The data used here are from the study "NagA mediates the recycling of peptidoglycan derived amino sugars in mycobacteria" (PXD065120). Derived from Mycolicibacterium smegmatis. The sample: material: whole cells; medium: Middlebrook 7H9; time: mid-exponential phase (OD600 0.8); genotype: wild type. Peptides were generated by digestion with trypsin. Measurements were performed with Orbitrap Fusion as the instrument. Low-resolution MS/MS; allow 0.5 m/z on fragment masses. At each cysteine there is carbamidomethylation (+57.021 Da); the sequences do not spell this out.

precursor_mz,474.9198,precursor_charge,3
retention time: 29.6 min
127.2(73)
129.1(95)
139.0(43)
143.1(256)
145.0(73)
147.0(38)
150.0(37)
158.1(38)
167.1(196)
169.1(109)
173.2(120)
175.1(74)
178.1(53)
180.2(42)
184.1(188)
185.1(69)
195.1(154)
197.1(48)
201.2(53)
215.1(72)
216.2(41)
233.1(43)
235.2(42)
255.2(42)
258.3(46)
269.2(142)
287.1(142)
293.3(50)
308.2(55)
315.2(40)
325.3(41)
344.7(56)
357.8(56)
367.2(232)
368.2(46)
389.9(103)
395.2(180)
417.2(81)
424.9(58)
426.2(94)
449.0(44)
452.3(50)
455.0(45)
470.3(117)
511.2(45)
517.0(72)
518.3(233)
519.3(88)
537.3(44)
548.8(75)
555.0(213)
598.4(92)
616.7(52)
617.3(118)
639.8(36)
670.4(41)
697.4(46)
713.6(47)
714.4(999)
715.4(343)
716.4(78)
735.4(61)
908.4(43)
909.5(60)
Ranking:
- GSGISLGHPVGATGGR	almost certain
Mods: none
Error: +0.0 ppm
Explained intensity: 45%
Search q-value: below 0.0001
Observed mass: 1421.738 Da
Order not fixed by the main ion series: G1-S2, G3-I4, S5-L6, G11-G15
Annotated peaks: y8 at 714.4 | y8+i at 715.4 | y6 at 518.3 | y12^2 at 555.0 | b3-H2O at 184.1 | b9-H2O^2 or b9-NH3^2 at 395.2 | y7 at 617.3 | y9^2 at 426.2 | y6+i at 519.3 | y9-H2O^2 at 417.2 | y1 at 175.1 | b2 at 145.0 | y2-NH3 at 215.1 | y8^2 at 357.8 | y8-NH3 at 697.4 | y10 at 908.4 | b4 at 315.2